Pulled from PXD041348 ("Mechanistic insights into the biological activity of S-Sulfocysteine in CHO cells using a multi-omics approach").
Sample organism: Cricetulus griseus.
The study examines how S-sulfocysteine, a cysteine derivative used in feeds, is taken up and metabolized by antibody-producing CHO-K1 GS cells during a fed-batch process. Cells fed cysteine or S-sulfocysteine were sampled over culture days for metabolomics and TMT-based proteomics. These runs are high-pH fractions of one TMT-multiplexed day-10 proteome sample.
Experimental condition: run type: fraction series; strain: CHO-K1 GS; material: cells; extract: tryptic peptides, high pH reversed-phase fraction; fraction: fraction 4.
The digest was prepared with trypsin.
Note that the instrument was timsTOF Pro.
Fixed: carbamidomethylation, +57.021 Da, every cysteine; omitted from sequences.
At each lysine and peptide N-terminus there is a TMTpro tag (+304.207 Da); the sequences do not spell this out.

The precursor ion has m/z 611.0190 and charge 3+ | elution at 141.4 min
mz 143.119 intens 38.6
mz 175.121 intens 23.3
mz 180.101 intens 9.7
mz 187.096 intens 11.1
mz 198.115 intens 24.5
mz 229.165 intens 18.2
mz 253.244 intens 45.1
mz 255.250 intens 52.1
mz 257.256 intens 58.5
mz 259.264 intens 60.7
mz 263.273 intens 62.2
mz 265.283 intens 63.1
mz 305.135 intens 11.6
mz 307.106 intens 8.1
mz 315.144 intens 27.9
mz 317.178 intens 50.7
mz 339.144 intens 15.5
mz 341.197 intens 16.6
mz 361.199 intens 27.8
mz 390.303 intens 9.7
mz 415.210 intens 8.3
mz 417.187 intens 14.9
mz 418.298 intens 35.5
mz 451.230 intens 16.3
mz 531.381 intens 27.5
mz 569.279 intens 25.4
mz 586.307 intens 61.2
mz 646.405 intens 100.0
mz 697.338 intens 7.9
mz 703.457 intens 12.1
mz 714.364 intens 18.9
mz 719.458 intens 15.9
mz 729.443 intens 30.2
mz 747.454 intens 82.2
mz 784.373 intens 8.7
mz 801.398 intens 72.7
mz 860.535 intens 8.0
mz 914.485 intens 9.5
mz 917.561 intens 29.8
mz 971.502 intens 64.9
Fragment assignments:
ion	m/z
y1+	175.121
y2+	361.199
y4+	586.307
y5+	714.364
y6+	801.398
y7+	914.485
y8+	971.502
b1+	418.298
b2+	531.381
b3+	646.405
b4+	747.454
b5+	860.535
b6+	917.561
y4-NH3+	569.279
y5-NH3+	697.338
y6-NH3+	784.373
b4-H2O+	729.443
a1+	390.303
a4+	719.458
int(QW)	315.144
Best candidate: LLDTIGISQPQWR, 99%
PTMs: only the fixed ones
Intensity explained: 53%
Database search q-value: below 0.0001
Precursor neutral mass: 1830.035 Da